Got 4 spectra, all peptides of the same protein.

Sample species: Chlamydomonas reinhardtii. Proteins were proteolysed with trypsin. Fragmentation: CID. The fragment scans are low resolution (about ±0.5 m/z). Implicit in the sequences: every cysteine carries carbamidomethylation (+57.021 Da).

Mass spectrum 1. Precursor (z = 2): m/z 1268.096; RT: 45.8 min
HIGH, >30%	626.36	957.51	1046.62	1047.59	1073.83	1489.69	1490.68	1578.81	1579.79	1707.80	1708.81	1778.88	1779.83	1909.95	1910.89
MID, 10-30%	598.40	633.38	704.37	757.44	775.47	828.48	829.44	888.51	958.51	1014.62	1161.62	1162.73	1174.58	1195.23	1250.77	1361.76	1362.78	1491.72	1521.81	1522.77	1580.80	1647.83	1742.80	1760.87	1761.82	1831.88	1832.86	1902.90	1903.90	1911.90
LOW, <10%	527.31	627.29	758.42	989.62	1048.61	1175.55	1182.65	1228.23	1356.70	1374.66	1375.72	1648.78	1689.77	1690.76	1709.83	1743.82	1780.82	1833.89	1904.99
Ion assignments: y6 633.38 | y7 +A 704.37 | y8 +A 775.47 | y9 +L 888.51 | y10 +T 989.62 | y11 +G 1046.62 | y12 +D 1161.62 | y14 +VT 1361.76 | y15 +C 1521.81 | y16 +G 1578.81 | y17 +E 1707.80 | y18 +A 1778.88 | y19 +M 1909.95 | y21^2 +HV 1073.83 | b4 527.31 | b5 +V 626.36 | b6 +M 757.44 | b7 +A 828.48 | b8 +E 957.51 | b9 +G 1014.62 | b10 +C 1174.58 | b12 +VT 1374.66 | b13 +D 1489.69 | b15 +GT 1647.83 | b16 +L 1760.87 | b17 +A 1831.88 | b18 +A 1902.90 | y17-H2O 1689.77 | b12-H2O 1356.70 | b16-H2O 1742.80 | a5 598.40 | b5 iso1 627.29 | b7 iso1 829.44 | b8 iso1 958.51 | y11 iso1 1047.59 | y12 iso1 1162.73 | b10 iso1 1175.55 | y14 iso1 1362.78 | b12 iso1 1375.72 | b13 iso1 1490.68 | y15 iso1 1522.77 | y16 iso1 1579.79 | b15 iso1 1648.78 | y17-H2O iso1 1690.76 | y17 iso1 1708.81 | y18 iso1 1779.83 | b17 iso1 1832.86 | b18 iso1 1903.90 | y19 iso1 1910.89
Best match: FLEHVMAEGCVTDGTLAASEAQAK, probability 99%

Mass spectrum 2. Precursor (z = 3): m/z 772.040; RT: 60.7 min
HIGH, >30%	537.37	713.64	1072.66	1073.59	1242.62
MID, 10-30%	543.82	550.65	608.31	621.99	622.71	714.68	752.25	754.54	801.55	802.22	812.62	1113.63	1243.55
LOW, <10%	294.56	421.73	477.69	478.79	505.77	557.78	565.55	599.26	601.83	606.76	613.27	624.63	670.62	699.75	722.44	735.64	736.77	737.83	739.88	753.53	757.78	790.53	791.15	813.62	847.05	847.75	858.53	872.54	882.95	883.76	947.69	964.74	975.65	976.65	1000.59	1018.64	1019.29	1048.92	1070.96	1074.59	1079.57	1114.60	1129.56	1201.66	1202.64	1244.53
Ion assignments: y4 550.65 | y5 +Y 713.64 | y6 +V 812.62 | y7 +Y 975.65 | y8 +P 1072.66 | y9 +E 1201.66 | y12^2 +HQI 790.53 | y13^2 +L 847.05 | y16^2 +DDL 1018.64 | b6 735.64 | b7 +H 872.54 | b8 +Q 1000.59 | b9 +I 1113.63 | b10 +E 1242.62 | b10^2 621.99 | b11^2 +P 670.62 | b12^2 +Y 752.25 | b13^2 +V 801.55 | b15^2 +YE 947.69 | y5 iso1 714.68 | y6 iso1 813.62 | y7 iso1 976.65 | y8 iso1 1073.59 | b9 iso1 1114.60 | y9 iso1 1202.64 | b10 iso1 1243.55
Best match: YDDDLLHQIEPYVYEFVR, probability 99%

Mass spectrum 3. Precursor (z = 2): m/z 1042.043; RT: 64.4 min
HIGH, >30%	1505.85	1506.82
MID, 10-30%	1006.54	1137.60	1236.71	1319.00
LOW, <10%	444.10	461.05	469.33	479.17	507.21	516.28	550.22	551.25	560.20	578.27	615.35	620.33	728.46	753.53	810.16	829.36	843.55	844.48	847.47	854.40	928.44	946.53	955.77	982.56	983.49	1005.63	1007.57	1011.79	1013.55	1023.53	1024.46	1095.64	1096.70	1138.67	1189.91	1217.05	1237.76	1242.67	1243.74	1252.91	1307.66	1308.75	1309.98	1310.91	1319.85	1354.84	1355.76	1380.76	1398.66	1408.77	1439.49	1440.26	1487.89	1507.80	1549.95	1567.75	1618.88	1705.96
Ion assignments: y4 516.28 | y5 +V 615.35 | y6 +L 728.46 | y7 +D 843.55 | y8 +Y 1006.54 | y9 +M 1137.60 | y10 +V 1236.71 | y11 +A 1307.66 | y13 +PT 1505.85 | y13^2 753.53 | y14^2 +L 810.16 | y15 +S 1705.96 | b5 578.27 | b8 +PTA 847.47 | b9 +V 946.53 | b14 1567.75 | y13-H2O 1487.89 | b5-H2O 560.20 | b8-H2O 829.36 | b9-H2O 928.44 | a5 550.22 | y7 iso1 844.48 | y8 iso1 1007.57 | y9 iso1 1138.67 | y10 iso1 1237.76 | y13 iso1 1506.82
Best match: YDVSLPTAVMYDLVEVLR, probability 99%

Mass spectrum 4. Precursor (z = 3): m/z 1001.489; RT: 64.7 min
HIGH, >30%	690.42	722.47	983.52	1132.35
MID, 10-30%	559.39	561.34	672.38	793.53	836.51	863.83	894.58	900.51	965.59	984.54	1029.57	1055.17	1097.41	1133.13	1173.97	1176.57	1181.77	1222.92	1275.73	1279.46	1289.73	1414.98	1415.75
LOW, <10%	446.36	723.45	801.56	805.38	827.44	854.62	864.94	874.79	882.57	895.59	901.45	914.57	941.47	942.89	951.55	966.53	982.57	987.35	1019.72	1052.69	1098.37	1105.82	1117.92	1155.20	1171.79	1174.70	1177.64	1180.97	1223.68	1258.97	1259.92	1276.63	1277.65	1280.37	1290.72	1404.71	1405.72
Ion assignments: y4 446.36 | y5 +L 559.39 | y6 +Y 722.47 | y7 +A 793.53 | y8 +T 894.58 | y9 +A 965.59 | b8 801.56 | b9 +V 900.51 | b10 +E 1029.57 | b11 +F 1176.57 | b12 +L 1289.73 | b13 +D 1404.71 | b19^2 1019.72 | b20^2 +A 1055.17 | b21^2 +T 1105.82 | b23^2 +AY 1222.92 | b24^2 +L 1279.46 | b27^2 +DGV 1414.98 | y22-H2O^2 1171.79 | b9-H2O 882.57 | b22-H2O^2 1132.35 | y6 iso1 723.45 | y8 iso1 895.59 | b9 iso1 901.45 | y9 iso1 966.53 | b11 iso1 1177.64 | b12 iso1 1290.72
Best match: MLGEVLSAVEFLDSACSDLATAYLDGVR, probability 99%

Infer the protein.
FAD-binding PCMH-type domain-containing protein (CHLRE_08g370550v5, A0A2K3DH85).

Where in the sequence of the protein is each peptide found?
MLGEVLSAVEFLDSACSDLATAYLDGVR (297-324), FLEHVMAEGCVTDGTLAASEAQAK (395-418), YDVSLPTAVMYDLVEVLR (440-457), YDDDLLHQIEPYVYEFVR (525-542).

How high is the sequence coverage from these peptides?
Of 596 residues, they cover 88 (15%).